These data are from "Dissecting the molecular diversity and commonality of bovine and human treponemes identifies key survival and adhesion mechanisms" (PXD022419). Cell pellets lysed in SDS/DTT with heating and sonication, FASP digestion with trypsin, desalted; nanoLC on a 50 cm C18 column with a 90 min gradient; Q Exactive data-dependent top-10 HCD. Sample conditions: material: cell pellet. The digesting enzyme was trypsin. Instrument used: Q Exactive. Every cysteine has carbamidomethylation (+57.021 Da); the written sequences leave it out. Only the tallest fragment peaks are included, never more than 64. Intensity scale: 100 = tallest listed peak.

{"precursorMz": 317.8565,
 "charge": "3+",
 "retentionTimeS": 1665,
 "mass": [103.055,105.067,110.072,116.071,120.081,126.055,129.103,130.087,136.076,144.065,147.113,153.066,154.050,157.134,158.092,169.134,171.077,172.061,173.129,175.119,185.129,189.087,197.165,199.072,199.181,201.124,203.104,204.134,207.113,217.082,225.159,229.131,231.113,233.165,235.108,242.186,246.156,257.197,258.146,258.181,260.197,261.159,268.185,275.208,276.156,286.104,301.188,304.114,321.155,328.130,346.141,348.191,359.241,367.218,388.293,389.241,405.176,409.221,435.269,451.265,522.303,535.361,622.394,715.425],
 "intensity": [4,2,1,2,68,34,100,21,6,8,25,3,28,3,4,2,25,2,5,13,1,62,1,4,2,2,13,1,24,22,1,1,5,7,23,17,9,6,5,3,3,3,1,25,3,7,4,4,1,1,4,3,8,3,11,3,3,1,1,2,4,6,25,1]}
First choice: LSESFLKK (near certain, 99%)
Mods: none; Calculated mass: 950.5437 Da; Mass error: +4.2 ppm; Bond coverage: 6 of 7; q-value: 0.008; Stretches of unproven order: L1-S2
Explained peaks: 120.08 Imm-F; 129.10 y1-H2O; 130.09 y1-NH3; 147.11 y1; 173.13 a2; 201.12 b2; 257.20 y2-H2O; 258.18 y2-NH3; 268.19 y4++; 275.21 y2; 286.10 int(SES-H2O); 304.11 int(SES); 348.19 int(SFL); 367.22 y6-H2O++; 388.29 y3; 535.36 y4; 622.39 y5